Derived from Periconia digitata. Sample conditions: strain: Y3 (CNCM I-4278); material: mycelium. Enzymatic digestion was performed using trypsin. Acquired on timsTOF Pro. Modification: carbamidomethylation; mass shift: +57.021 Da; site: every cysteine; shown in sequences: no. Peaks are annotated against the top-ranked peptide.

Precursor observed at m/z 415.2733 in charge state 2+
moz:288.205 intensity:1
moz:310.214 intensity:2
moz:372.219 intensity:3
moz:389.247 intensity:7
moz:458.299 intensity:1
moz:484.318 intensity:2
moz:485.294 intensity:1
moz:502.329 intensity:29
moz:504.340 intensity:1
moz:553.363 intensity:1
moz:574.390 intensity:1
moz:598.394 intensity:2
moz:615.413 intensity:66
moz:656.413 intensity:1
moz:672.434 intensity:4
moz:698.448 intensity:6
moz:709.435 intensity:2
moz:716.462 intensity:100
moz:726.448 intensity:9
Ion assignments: 716.46: y6, 615.41: y5, 502.33: y4, 389.25: y3, 698.45: y6-H2O, 372.22: y3-NH3, 484.32: y4-H2O, 310.21: b3-H2O, 598.39: y5-NH3, 288.21: y2
Possible sequences:
- ITLLTIR [0.99]
Mods: none; Calculated monoisotopic mass: 828.5433 Da; Precursor mass error: -13.5 ppm; Share of listed intensity explained: 91%; Cleavages seen: 5 of 6; Species: Periconia digitata